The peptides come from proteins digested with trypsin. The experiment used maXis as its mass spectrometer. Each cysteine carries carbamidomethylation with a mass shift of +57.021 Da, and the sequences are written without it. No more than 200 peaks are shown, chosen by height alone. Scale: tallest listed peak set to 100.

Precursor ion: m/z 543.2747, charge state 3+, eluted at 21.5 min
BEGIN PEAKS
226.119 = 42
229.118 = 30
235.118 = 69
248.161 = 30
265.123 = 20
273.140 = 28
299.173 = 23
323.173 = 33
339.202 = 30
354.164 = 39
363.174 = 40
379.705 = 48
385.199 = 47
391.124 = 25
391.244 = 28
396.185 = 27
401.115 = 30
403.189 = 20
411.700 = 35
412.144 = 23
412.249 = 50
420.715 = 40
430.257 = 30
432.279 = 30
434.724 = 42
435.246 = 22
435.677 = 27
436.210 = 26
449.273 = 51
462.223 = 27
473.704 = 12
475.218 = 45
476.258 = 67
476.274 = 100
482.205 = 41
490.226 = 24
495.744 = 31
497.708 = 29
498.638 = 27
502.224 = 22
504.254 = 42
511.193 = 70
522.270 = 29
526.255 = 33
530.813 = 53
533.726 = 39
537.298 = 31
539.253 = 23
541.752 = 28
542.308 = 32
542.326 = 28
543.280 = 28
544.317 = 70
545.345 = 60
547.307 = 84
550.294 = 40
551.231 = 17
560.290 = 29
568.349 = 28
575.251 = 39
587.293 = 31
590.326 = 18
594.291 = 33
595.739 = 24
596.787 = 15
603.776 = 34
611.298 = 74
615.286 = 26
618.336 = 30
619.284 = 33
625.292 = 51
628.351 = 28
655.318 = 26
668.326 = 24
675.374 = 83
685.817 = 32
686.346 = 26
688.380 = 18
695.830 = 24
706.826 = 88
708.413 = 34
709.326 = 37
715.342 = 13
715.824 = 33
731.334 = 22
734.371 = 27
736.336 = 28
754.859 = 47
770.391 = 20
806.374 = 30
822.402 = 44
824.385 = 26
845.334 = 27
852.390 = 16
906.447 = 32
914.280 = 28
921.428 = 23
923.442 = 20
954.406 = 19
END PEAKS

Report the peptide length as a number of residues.
The peptide is 15 residues long.

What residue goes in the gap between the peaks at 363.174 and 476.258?
Gap of 113.084 observed, consistent with residue mass 113.084 for leucine or isoleucine (L/I).

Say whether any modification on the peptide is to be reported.
Yes, it bears oxidation on M9.

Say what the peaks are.
b2+ 235.118, y2+ 248.161, b4+ 363.174, y7-CH4SO++ 379.705, y7-NH3++ 403.189, y7++ 411.700, y4+ 432.279, y8++ 462.223, b5+ 476.258, y5+ 547.307, b6-NH3+ 587.293, b12++ 655.318, y6+ 675.374, y7+ 822.402, y8+ 923.442

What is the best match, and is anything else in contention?
HPGAIQTTM(+15.99)QDLATK (99%)

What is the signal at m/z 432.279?
The identity of the m/z 432.279 peak is y4+: the last 4 residues (LATK), charge 1+.

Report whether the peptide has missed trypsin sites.
Missed sites: 0.